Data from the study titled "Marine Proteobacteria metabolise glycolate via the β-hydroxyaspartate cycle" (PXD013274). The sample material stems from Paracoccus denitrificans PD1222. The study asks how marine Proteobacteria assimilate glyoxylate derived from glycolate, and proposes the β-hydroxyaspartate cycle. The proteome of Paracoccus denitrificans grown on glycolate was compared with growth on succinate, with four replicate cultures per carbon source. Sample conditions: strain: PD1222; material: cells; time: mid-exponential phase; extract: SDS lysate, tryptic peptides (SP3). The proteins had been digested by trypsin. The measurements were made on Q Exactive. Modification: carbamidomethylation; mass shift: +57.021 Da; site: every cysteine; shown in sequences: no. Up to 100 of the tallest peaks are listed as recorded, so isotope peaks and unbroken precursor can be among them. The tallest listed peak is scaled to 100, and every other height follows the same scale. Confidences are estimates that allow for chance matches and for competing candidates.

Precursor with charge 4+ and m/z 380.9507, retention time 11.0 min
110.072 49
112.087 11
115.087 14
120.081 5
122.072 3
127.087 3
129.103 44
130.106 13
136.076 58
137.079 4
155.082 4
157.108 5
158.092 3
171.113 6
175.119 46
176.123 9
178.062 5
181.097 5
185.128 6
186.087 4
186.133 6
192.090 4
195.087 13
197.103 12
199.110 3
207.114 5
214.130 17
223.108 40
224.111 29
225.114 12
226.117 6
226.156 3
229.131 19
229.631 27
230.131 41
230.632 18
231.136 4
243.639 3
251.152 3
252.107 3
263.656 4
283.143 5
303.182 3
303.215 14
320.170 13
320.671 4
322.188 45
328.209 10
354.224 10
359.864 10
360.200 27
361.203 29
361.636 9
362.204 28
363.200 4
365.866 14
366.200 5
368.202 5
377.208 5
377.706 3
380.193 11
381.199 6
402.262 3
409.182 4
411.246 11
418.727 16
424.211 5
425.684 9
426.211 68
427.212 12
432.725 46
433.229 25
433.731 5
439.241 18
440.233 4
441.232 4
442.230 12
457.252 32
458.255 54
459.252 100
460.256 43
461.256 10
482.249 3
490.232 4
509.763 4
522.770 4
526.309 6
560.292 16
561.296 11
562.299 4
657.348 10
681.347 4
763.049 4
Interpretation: RGPDGRPQPTHFR, probability 99%
Mods: none; Formula: C65H101N25O18; Calculated monoisotopic mass: 1519.7756 Da; Error: -1.3 ppm; Explained intensity: 36%; Cleavages seen: 7 of 12; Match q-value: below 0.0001; Order not shown by the fragments: R1-G2, P3-D4, G5-R6, P7-Q8, T10-H11
Labelled peaks: 110.072 -> immonium H, 112.087 -> immonium R-NH3, 120.081 -> immonium F, 127.087 -> int(GP-CO), 155.082 -> int(GP), 157.108 -> y1-H2O, 158.092 -> y1-NH3, 171.113 -> int(PT-CO), 175.119 -> y1, 176.123 -> y1 isotope, 181.097 -> int(PT-H2O), 197.103 -> b2-NH3, 199.110 -> int(PT), 214.130 -> b2, 226.117 -> int(PQ), 320.170 -> b6++, 320.671 -> b6++ isotope, 322.188 -> y2, 365.866 -> y9+++, 366.200 -> y9+++ isotope, 409.182 -> b4-NH3, 424.211 -> b8-NH3++, 426.211 -> b4, 427.212 -> b4 isotope, 432.725 -> b8++, 433.229 -> b8++ isotope, 433.731 -> b8++ 2nd isotope, 439.241 -> int(GRPQ), 522.770 -> b10-H2O++, 560.292 -> y4, 561.296 -> y4 isotope, 562.299 -> y4 2nd isotope, 657.348 -> y5